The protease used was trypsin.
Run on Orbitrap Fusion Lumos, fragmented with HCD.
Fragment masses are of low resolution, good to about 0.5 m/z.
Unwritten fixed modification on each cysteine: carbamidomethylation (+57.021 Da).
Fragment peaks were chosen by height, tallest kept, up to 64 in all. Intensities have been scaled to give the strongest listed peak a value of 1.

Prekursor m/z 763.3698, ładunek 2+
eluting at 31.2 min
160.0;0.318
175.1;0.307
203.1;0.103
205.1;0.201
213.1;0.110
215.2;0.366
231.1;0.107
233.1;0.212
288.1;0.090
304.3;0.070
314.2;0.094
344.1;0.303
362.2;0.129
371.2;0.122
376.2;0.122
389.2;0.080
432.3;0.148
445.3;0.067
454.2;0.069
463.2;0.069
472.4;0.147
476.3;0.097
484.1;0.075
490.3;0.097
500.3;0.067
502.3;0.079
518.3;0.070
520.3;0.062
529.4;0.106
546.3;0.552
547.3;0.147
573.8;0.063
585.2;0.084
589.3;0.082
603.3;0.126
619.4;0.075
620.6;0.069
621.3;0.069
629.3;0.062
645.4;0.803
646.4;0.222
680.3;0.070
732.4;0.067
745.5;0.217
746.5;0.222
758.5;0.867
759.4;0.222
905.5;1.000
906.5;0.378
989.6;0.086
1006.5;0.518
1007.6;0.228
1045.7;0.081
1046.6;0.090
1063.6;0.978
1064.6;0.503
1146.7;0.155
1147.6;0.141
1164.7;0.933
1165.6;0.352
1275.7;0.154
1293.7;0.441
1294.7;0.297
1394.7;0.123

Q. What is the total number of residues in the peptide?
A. A total of 14 residues.

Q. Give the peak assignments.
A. 175.1 = y1 +R, 304.3 = y2 +E, 432.3 = y4 +GA, 546.3 = y5 +N, 645.4 = y6 +V, 758.5 = y7 +I, 905.5 = y8 +F, 1006.5 = y9 +T, 1063.6 = y10 +G, 1164.7 = y11 +T, 1293.7 = y12 +E, 1394.7 = y13 +T, 233.1 = b2 +MT, 362.2 = b3 +E, 463.2 = b4 +T, 520.3 = b5 +G, 621.3 = b6 +T, 529.4 = y5-NH3, 989.6 = y9-NH3, 1046.6 = y10-NH3, 1146.7 = y11-H2O, 573.8 = y11-H2O 2+, 1275.7 = y12-H2O, 215.2 = b2-H2O, 344.1 = b3-H2O, 445.3 = b4-H2O, 502.3 = b5-H2O, 603.3 = b6-H2O, 205.1 = a2, 547.3 = y5 isotope, 646.4 = y6 isotope, 759.4 = y7 isotope, 906.5 = y8 isotope, 1007.6 = y9 isotope, 1064.6 = y10 isotope, 1165.6 = y11 isotope, 1294.7 = y12 isotope

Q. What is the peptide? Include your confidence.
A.
1) MTETGTFIVNGAER - 0.99

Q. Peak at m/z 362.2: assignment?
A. Peak at m/z 362.2, assigned b3: the first 3 residues (MTE), charge 1+.